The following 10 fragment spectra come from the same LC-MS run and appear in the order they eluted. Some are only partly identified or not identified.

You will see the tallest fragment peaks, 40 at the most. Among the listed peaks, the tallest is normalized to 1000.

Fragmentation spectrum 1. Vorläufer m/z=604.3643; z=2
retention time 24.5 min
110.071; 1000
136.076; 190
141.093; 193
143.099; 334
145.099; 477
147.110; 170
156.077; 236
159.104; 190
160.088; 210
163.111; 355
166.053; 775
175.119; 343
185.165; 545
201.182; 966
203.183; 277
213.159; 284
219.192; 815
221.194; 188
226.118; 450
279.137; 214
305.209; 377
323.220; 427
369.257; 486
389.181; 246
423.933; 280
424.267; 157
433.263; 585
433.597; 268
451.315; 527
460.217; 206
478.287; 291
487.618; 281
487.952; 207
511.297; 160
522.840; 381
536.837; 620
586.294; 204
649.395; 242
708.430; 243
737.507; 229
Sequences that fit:
- VISSIEQK[+304.2054] - 0.30
Peaks accounted for: a_2 (185.165) | b_2 (213.159) | y_1 (451.315) | y_3 (708.430)

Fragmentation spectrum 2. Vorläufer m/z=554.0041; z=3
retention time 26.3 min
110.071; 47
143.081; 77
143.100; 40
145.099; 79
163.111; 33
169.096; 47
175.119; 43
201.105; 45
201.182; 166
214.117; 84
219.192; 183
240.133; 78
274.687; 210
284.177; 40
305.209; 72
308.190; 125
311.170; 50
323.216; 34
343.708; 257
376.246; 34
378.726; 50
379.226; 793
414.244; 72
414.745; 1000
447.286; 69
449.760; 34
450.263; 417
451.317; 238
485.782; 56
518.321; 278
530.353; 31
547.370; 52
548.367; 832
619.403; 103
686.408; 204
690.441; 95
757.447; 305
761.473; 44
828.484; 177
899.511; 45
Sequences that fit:
- [+304.2054]-AAAPAAAAAAAPK[+304.2054] - 0.99
Modifications: an iTRAQ 8-plex tag on the N-terminus and an iTRAQ 8-plex tag on K13 | Intensity explained: 44% | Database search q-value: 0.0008 | Order taken from the database: P4-A5
Peaks accounted for: AAA internal (214.117) | AAP internal (240.133) | y_2^2 (274.687) | tag ion (305.209) | AAPA internal (311.170) | b_1 (376.246) | b_2 (447.286) | y_1 (451.317) | b_3 (518.321) | y_2-H2O (530.353) | y_2 (548.367) | y_3 (619.403) | b_5 (686.408) | y_4 (690.441) | b_6 (757.447) | y_5 (761.473) | b_7 (828.484) | b_8 (899.511)

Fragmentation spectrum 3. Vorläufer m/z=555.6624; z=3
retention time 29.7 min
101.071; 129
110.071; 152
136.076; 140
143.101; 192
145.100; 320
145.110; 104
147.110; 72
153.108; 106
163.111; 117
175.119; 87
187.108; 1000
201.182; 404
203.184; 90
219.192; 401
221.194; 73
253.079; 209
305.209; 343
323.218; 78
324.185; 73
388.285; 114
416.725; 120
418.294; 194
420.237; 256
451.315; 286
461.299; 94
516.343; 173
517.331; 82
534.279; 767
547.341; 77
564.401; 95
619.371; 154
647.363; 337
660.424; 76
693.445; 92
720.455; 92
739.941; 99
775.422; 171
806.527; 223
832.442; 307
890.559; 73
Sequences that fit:
- [+304.2054]-DNIQGITK[+304.2054]PA - 0.99
Modifications: an iTRAQ 8-plex tag on the N-terminus and an iTRAQ 8-plex tag on K8 | Intensity explained: 47% | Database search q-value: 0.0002 | Order taken from the database: T7-K8, P9-A10
Peaks accounted for: imm Q (101.071) | y_2 (187.108) | tag ion (305.209) | b_1 (420.237) | b_2 (534.279) | a_3 (619.371) | b_3 (647.363) | y_4 (720.455) | b_8^2 (739.941) | b_4 (775.422) | b_5 (832.442) | y_6 (890.559)

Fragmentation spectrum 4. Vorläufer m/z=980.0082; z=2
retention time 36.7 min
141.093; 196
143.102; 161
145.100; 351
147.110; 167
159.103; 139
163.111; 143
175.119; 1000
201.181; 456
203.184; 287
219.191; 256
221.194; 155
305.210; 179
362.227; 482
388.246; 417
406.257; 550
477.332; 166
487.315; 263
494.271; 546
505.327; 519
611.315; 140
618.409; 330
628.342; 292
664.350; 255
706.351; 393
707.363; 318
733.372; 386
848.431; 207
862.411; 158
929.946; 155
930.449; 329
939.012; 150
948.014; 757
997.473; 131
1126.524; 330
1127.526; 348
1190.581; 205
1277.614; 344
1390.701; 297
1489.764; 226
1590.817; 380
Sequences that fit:
- [+304.2054]-TVLSGGTTM[+15.9949]YPGLADR - 0.40
- [+304.2054]-TVLSGGTTM[+15.9949]YPGIADR - 0.40
I/L variants: identical fragment masses.
Peaks accounted for, taking the likeliest candidate: y_1 (175.119) | tag ion (305.210) | b_1 (406.257) | a_2 (477.332) | b_2-H2O (487.315) | b_2 (505.327) | y_6-NH3 (611.315) | b_3 (618.409) | y_6 (628.342) | prec-CH4SO^2 (948.014) | y_12-CH4SO (1190.581) | y_13-CH4SO (1277.614) | y_14-CH4SO (1390.701) | y_15-CH4SO (1489.764)

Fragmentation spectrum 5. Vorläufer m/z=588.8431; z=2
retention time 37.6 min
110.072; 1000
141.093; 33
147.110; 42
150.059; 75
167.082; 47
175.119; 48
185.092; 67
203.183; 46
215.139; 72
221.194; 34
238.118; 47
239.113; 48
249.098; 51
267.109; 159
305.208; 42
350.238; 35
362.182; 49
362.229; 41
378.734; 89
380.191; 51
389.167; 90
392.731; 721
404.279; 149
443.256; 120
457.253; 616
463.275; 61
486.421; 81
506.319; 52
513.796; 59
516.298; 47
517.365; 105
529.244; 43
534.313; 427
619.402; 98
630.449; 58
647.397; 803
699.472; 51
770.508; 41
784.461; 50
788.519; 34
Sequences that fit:
- [+304.2054]-VIISAPSAD - 0.60
Peaks accounted for: y_4 (389.167) | b_1 (404.279) | b_2 (517.365) | b_3 (630.449) | b_4-H2O (699.472) | b_5-H2O (770.508) | b_5 (788.519)

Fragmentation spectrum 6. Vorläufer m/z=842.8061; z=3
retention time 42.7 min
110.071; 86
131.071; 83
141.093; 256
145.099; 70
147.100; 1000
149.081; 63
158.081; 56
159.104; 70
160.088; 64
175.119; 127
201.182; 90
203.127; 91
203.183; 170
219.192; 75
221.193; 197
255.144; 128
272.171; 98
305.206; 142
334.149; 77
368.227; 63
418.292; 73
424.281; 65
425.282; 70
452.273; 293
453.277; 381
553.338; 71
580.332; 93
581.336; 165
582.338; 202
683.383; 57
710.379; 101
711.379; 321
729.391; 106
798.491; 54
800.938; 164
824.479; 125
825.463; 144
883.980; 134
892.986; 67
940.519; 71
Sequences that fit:
- [+304.2054]-YK[+304.2054]PTDATTNPSLILQAAN - 0.60
- [+304.2054]-LRDPTLAAAFEGLLPRDNPR - 0.10
Another sequence also explains some of the peaks.
Peaks accounted for, taking the likeliest candidate: b_9^2 (800.938) | b_11-H2O^2 (883.980) | b_11^2 (892.986) | b_12-H2O^2 (940.519)

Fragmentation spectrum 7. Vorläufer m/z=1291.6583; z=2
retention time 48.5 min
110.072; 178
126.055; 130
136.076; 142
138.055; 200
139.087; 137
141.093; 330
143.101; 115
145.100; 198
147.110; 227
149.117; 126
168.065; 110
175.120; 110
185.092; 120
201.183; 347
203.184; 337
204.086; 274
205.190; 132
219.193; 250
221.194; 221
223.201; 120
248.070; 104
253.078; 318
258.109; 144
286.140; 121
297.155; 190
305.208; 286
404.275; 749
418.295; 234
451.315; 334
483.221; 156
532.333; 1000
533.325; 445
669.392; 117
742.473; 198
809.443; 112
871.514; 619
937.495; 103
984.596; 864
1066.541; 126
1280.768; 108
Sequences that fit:
- [+304.2054]-LDFEQEMTTAASSSSLEK[+304.2054] - 0.90
Modifications: an iTRAQ 8-plex tag on the N-terminus and an iTRAQ 8-plex tag on K18 | Intensity explained: 13% | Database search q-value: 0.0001 | Order taken from the database: F3-E4, M7-E17
Peaks accounted for: b_1 (418.295) | y_1 (451.315) | b_2 (533.325) | b_4 (809.443) | b_5 (937.495) | b_6 (1066.541)

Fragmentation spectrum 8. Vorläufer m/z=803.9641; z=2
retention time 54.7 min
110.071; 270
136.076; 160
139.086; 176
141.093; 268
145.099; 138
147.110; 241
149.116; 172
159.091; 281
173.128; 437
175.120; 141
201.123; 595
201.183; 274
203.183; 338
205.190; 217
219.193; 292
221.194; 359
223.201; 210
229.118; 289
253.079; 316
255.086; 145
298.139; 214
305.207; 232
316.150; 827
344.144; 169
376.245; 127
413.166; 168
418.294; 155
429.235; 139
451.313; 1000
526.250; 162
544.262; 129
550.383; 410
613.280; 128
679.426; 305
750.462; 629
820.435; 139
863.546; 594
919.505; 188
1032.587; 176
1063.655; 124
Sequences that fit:
- SLDLDSIIAEVK[+304.2054] - 0.99
Modifications: an iTRAQ 8-plex tag on K12 | Intensity explained: 54% | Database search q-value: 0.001 | Order taken from the database: S1-L2, S6-I7
Peaks accounted for: a_2 (173.128) | b_2 (201.123) | LD internal (229.118) | b_3-H2O (298.139) | b_3 (316.150) | DLD internal (344.144) | b_4 (429.235) | y_1 (451.313) | b_5-H2O (526.250) | b_5 (544.262) | y_2 (550.383) | b_6-H2O (613.280) | y_3 (679.426) | y_4 (750.462) | y_5 (863.546) | y_7 (1063.655)

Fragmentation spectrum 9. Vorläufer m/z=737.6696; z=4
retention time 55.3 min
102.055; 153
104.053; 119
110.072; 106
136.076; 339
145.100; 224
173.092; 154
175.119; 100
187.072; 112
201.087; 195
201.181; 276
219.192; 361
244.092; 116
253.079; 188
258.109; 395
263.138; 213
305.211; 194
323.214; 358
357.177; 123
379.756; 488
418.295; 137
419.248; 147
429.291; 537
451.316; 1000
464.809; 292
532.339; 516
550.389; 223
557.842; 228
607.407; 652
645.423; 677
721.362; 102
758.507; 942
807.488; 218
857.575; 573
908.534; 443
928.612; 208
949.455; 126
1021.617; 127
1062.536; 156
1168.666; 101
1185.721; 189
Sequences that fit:
- [+304.2054]-NIILVAEGAIDQQGEAITAEGVK[+304.2054] - 0.99
Modifications: an iTRAQ 8-plex tag on the N-terminus and an iTRAQ 8-plex tag on K23 | Intensity explained: 61% | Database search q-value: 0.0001 | Order taken from the database: N1-I2, E7-A9, I10-A16, A19-E20
Peaks accounted for: imm E (102.055) | TA internal (173.092) | EG internal (187.072) | AE internal (201.087) | DQ internal (244.092) | AEG internal (258.109) | tag ion (305.211) | IDQ internal (357.177) | y_1 (451.316) | b_2 (532.339) | y_2 (550.389) | y_3 (607.407) | b_3 (645.423) | b_4 (758.507) | y_5 (807.488) | b_5 (857.575) | y_6 (908.534) | b_6 (928.612) | y_7 (1021.617) | b_9 (1185.721)

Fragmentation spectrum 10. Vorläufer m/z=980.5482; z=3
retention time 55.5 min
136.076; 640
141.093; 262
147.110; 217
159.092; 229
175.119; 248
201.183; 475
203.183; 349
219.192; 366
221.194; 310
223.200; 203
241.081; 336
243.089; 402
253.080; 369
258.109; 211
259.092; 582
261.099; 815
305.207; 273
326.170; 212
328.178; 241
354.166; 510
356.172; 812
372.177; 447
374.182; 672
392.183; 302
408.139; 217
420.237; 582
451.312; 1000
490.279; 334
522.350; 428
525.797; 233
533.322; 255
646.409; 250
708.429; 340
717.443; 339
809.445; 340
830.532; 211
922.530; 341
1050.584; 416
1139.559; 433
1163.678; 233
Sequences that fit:
- [+304.2054]-DIIAILGMDELSEEDK[+304.2054]LTVAR - 0.80
Peaks accounted for: y_1 (175.119) | b_1 (420.237) | b_2 (533.322) | b_3 (646.409) | b_4 (717.443) | b_5 (830.532)

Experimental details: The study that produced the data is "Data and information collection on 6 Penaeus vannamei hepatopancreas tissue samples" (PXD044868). Sample from Penaeus vannamei. The sample: material: hepatopancreas; treatment: white spot syndrome virus infection; time: 12 h post infection. Proteins were cut into peptides with trypsin. Spectra from Q Exactive HF.